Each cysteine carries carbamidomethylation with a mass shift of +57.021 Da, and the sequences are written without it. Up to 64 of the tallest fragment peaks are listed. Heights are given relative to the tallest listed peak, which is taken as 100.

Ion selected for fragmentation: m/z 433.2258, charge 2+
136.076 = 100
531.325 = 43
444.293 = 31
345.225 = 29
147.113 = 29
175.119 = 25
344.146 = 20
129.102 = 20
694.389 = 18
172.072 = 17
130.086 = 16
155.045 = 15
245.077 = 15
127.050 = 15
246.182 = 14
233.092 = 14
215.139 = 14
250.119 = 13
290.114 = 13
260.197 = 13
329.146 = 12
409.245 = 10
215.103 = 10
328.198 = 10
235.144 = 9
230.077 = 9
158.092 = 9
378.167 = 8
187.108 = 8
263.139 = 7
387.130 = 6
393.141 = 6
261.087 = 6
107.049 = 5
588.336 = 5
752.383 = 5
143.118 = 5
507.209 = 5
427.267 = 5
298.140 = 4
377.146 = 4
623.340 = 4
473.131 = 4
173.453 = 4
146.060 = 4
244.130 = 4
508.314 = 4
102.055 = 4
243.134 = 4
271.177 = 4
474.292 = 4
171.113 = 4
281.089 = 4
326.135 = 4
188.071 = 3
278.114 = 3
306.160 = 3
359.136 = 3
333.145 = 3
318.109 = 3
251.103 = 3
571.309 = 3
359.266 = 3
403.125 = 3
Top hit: NYNDVLK (confidence 99%)
Modifications: none
Formula: C38H60N10O13
Calculated monoisotopic mass: 864.4341 Da
Precursor error: +3.4 ppm
Matched intensity: 33%
Bonds covered: 5 of 6
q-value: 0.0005
Taxon: Fusobacterium nucleatum
Residues the ladder does not order: N1-Y2
Assigned peaks:
147.11	y1+
260.20	y2+
359.27	y3+
474.29	y4+
588.34	y5+
278.11	b2+
129.10	y1-H2O+
130.09	y1-NH3+
571.31	y5-NH3+
261.09	b2-NH3+
250.12	a2+
329.15	int. NDV
393.14	int. YND
136.08	imm Y
Looks chimeric with: GNYSVGLR, 2+, precursor 433.23. Ions: b2+ 172.07, y1+ 175.12, y3+ 345.23, y4+ 444.29, y5+ 531.33, y6+ 694.39

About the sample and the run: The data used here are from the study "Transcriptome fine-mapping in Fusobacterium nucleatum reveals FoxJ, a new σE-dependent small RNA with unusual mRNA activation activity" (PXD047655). The sample is from Fusobacterium nucleatum subsp. nucleatum ATCC 23726. Conditions of this sample: strain: ATCC 23726; material: cells; genome: NZ_CP028109.1. Enzyme: trypsin. Instrument: Orbitrap Fusion (fragmentation by HCD).